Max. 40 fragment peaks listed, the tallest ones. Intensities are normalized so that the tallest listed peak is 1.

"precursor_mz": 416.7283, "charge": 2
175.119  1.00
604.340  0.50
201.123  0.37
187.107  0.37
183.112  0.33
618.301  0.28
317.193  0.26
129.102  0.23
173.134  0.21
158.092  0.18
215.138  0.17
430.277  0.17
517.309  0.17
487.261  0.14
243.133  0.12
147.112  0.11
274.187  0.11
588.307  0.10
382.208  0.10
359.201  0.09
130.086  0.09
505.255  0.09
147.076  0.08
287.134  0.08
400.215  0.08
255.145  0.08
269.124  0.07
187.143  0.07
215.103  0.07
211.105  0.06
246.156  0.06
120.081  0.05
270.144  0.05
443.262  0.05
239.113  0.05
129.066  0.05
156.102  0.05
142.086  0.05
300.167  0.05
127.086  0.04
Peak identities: 175.119 (y1 +R), 246.156 (y2 +A), 317.193 (y3 +A), 430.277 (y4 +L), 517.309 (y5 +S), 604.340 (y6 +S), 158.092 (y1-NH3), 300.167 (y3-NH3), 211.105 (b2-H2O), 201.123 (a2), 187.107 (int VS)
Peptide call: EVSSLAAR - almost certain, 99%
Formula: C34H61N11O13 | Precursor error: -3.6 ppm | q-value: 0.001 | Protein's organism: Mus musculus

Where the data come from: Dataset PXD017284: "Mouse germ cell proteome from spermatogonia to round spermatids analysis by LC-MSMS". Sampled organism(s): Mus musculus. Sample conditions: material: male germ cells; time: round spermatids; fraction: fraction 1. Protein cleavage by trypsin. Instrument: Q Exactive HF, HCD.